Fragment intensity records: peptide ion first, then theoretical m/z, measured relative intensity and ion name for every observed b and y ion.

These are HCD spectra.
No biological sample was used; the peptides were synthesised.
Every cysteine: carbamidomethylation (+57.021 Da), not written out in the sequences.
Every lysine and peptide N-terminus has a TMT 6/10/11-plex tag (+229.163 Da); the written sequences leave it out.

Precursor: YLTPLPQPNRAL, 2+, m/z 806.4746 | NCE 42
132.102|2 y1,203.139|1 y2,359.240|5 y3,393.234|100 b1,
398.227|1 y7^2,473.283|1 y4,506.318|50 b2,570.336|17 y5,
607.365|47 b3,698.394|1 y6,704.418|1 b4,705.409|2 b10^2,
795.447|17 y7,817.502|20 b5,908.531|2 y8,1005.584|30 y9,
1042.613|4 b7,1106.632|10 y10,1219.716|10 y11

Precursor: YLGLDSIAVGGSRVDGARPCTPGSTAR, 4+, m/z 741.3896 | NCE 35
175.119|32 y1,246.156|2 y2,294.659|3 y6^2,393.234|18 b1,
473.724|5 y9^2,491.257|2 y5,506.318|11 b2,563.339|9 b3,
588.310|18 y6,601.296|3 y18^3,615.804|100 y12^2,634.318|2 y19^3,
657.997|3 y20^3,673.039|17 b18^3,676.423|7 b4,689.358|5 y7,
705.390|3 b19^3,722.852|6 y14^2,724.703|37 y22^3,758.734|2 b20^3,
759.927|4 b13^2,763.045|5 y23^3,791.450|33 b5,800.740|3 y24^3,
809.462|2 b14^2,819.747|17 y25^3,843.774|4 b23^3,849.388|3 y8,
857.442|24 y26^3,866.975|56 b15^2,872.785|5 b24^3,878.482|34 b6,
906.467|14 b25^3,930.146|18 b26^3,946.441|27 y9,991.566|8 b7,
1062.603|13 b8

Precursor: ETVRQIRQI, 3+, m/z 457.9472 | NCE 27
132.102|18 y1,260.160|11 y2,358.219|100 b4^2,359.213|33 b1,
407.256|8 y6^2,416.262|34 y3,422.248|32 b5^2,456.791|14 y7^2,
460.260|62 b2,478.790|65 b6^2,507.314|48 y8^2,529.346|27 y4,
556.841|46 b7^2,559.329|27 b3,657.404|41 y5

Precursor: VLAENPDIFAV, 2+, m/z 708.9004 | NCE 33
118.086|2 y1,189.123|9 y2,329.239|4 b1,336.192|5 y3,
442.323|6 b2,513.360|11 b3,642.402|28 b4,661.356|1 y6,
756.445|89 b5,968.525|100 b7,1081.609|27 b8,1228.677|2 b9

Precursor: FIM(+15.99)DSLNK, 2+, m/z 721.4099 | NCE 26
376.276|21 y1,377.239|47 b1,403.234|2 y5^2,490.323|55 b2,
603.403|11 y3,637.358|8 b3,690.435|100 y4,752.385|48 b4,
805.462|20 y5,839.417|6 b5,952.501|24 b6,1065.581|18 y7,
1066.544|12 b7

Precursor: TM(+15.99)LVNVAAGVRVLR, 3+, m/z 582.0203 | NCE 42
175.119|100 y1,272.190|2 y4^2,288.203|8 y2,321.724|2 y5^2,
331.218|23 b1,350.235|5 y6^2,385.753|8 y7^2,387.271|16 y3,
421.272|9 y8^2,470.806|6 y9^2,478.253|29 b2,527.828|13 y10^2,
543.373|8 y4,577.362|19 y11^2,591.337|27 b3,633.904|14 y12^2,
642.441|1 y5,679.395|2 b11^2,690.406|9 b4,699.462|6 y6,
707.422|3 y13^2,770.500|8 y7,804.449|14 b5,841.537|15 y8,
940.605|3 y9,1054.648|7 y10,1153.716|3 y11